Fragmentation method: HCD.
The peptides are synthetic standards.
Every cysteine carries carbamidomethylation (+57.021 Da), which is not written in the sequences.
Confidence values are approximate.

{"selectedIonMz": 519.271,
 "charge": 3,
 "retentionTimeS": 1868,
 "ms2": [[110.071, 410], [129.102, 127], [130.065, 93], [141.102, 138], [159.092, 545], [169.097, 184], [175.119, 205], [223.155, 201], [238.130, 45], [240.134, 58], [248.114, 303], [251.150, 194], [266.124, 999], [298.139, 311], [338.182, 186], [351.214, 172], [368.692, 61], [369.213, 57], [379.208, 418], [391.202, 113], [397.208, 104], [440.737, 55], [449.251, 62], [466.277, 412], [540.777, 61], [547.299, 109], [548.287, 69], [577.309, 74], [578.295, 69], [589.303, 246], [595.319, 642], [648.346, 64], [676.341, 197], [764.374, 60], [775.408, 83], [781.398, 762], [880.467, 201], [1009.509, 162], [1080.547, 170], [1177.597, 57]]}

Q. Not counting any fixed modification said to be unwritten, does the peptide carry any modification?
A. None to report.

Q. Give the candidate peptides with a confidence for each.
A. GAHLPAEVWEKYR
Match confidence: 99%
Other candidates: n/a

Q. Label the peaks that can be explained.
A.
ion	m/z
immonium H	110.07
internal PA-CO	141.10
immonium W	159.09
internal PA	169.10
y1	175.12
internal HL-CO	223.16
a3	238.13
b3-H2O	248.11
internal HL	251.15
b3	266.12
internal PAE	298.14
y2	338.18
a4	351.21
b4	379.21
y5^2+	391.20
internal PAEV	397.21
y6^2+	440.74
y3-NH3	449.25
y3	466.28
y8^2+	540.78
b6	547.30
y4-H2O	577.31
y4-NH3	578.30
y9^2+	589.30
y4	595.32
a7	648.35
b7	676.34
y5-NH3	764.37
b8	775.41
y5	781.40
y6	880.47
y7	1009.51
y8	1080.55
y9	1177.60

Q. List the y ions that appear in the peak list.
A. y1, y2, y3, y4, y5, y6, y7, y8 and y9.

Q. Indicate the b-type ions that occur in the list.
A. b3, b4, b6, b7 and b8.